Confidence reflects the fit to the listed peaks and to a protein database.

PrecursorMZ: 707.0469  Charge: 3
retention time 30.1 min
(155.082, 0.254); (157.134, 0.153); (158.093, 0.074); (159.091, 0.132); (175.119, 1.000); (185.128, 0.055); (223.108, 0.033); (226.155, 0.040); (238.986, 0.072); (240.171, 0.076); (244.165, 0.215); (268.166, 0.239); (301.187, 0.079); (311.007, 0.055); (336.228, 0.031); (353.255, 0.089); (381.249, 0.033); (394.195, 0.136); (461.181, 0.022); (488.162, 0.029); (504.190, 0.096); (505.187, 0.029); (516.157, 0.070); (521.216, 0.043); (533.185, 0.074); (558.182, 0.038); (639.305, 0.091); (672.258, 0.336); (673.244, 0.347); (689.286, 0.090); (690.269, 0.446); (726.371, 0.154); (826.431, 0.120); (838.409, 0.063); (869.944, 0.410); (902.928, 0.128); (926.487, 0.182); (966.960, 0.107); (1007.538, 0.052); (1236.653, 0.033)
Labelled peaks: {"y2 +PK": 244.165, "y3 +G": 301.187, "y10": 1007.538, "y12 +TQ": 1236.653, "y14++ +SQ": 726.371, "y16++ +TV": 826.431, "y17++ +S": 869.944, "y18++ +L": 926.487, "b2 +GP": 155.082, "b3 +L": 268.166, "b4 +L": 381.249, "y2-H2O": 226.155, "a3": 240.171, "a4": 353.255}
Peptide matches:
1. GPLLSTVSQTQGHNAAQKGPK - 0.90
Modified residues: none | Molecular formula: C90H151N29O30 | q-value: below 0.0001 | Observed mass: 2118.119 Da | Stretches of unproven order: G1-P2, T6-V7, S8-Q9, T10-Q11, G12-K18, P20-K21

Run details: Derived from Mus musculus. Sample conditions: material: nuclear extract; extract: GFP-trap immunoprecipitate. Cleavage enzyme: trypsin. MS instrument: Q Exactive HF-X | fragmentation: HCD.